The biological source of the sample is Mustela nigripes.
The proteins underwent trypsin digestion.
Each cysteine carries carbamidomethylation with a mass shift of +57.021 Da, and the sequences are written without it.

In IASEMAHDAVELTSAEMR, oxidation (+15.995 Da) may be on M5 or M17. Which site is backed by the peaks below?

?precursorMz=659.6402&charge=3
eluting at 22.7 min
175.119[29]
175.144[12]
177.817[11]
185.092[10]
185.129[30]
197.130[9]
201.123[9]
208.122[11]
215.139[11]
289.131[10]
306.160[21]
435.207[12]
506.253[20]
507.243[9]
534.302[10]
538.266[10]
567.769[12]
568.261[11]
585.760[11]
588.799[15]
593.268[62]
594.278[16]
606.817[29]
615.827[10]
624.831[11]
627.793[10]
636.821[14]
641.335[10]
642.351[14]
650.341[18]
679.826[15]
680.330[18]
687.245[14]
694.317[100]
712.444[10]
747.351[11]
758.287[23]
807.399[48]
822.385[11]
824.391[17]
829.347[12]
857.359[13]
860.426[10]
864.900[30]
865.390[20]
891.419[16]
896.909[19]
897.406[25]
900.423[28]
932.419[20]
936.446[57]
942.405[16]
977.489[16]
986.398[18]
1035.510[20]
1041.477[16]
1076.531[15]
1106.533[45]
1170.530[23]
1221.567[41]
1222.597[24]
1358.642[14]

A fit to y5 at 593.268, y6 at 694.317 and y8 at 936.446 is obtained with M5 and not with M17. IASEM(+15.99)AHDAVELTSAEMR, modified at M5.

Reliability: high
Identified fragments: y6 (694.317), y5 (593.268), y8 (936.446), y7 (807.399), y10 (1106.533), y11 (1221.567), b2 (185.129), y16-64(2+) (864.900), y1 (175.119), y17-64(2+) (900.423), y16(2+) M+1 (897.406), b11 (1170.530), y2 (306.160), y9 (1035.510), y17(2+) (932.419), y16(2+) (896.909), y12(2+) M+1 (680.330), b10 (1041.477), b9 (942.405), y12(2+) (679.826), y12 (1358.642), y3 (435.207), int(LT) (215.139), b11(2+) (585.760), y2-17 (289.131), int(LT-18) (197.130)